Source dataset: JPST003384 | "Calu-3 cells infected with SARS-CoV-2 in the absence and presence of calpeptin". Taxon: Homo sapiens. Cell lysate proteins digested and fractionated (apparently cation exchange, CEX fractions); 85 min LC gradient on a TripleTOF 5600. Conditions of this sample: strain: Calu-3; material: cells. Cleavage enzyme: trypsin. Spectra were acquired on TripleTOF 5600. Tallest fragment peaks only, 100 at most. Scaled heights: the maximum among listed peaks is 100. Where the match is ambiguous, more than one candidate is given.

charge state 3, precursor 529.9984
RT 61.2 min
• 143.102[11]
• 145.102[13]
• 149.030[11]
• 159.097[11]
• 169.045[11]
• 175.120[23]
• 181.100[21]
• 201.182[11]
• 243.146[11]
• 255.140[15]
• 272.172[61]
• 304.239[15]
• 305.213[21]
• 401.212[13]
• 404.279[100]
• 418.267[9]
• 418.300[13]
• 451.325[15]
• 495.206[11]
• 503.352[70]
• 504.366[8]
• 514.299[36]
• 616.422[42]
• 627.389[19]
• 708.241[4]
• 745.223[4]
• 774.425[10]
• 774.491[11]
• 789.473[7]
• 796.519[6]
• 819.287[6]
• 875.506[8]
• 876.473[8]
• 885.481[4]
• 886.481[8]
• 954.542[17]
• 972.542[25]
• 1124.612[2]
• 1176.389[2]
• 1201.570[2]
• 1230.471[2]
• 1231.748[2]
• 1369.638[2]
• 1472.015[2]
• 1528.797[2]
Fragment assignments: y1 = 175.120 | y2-NH3 = 255.140 | y2 = 272.172 | cleaved tag = 305.213 | y3 = 401.212 | b1 = 404.279 | b2 = 503.352 | y4 = 514.299 | b3 = 616.422 | y5 = 627.389 | b5-H2O = 796.519 | y7 = 875.506 | y8-H2O = 954.542 | y8 = 972.542
Candidate: (itraq8)-VVLPTFILEPR [almost certain]
Mods: an iTRAQ 8-plex tag on the N-terminus
Molecular formula: C69[13C]7H126N17[15N]O18
Cleavages seen: 9 of 10
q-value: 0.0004
Measured neutral mass: 1586.973 Da
Stretches of unproven order: T5-F6